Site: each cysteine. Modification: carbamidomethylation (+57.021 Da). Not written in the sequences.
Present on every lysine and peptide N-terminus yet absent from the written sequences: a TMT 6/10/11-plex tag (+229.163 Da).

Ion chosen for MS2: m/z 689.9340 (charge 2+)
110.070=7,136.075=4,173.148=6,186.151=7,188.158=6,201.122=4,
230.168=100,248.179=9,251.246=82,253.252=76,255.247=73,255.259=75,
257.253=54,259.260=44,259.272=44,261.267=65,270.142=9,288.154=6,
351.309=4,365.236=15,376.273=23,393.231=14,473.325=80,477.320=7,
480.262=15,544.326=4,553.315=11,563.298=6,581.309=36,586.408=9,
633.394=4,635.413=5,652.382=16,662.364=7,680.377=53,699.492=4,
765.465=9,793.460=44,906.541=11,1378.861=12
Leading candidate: YSTVIIPK
Match probability: 99%
Chemical formula: C60[13C]8H113N11[15N]2O16; Error: -7.5 ppm; Intensity explained: 46%; Cleavages seen: 7 of 7; Source protein: Mitochondrial pyruvate carrier (MGAL_10B087228, A0A8B6C3D2); Residues: 77-84
Peaks accounted for: 376.273 (y1), 473.325 (y2), 586.408 (y3), 699.492 (y4), 393.231 (b1), 480.262 (b2), 581.309 (b3), 680.377 (b4), 793.460 (b5), 906.541 (b6), 563.298 (b3-H2O), 662.364 (b4-H2O), 365.236 (a1), 553.315 (a3), 652.382 (a4), 765.465 (a5), 1378.861 (precursor), 270.142 (int(STV-H2O)), 288.154 (int(STV)), 136.075 (immonium Y), 230.168 (whole tag)

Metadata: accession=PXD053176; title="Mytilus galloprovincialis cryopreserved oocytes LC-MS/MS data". The sample was obtained from Mytilus galloprovincialis. Conditions of this sample: material: oocytes; multiplexed conditions: seawater control, DMSO 1.5 M, ethylene glycol 1.5 M, each cryoprotectant with flash freezing or monitored slow freezing; fraction: 7. The enzyme used for digestion was trypsin. Run on LTQ Orbitrap Elite.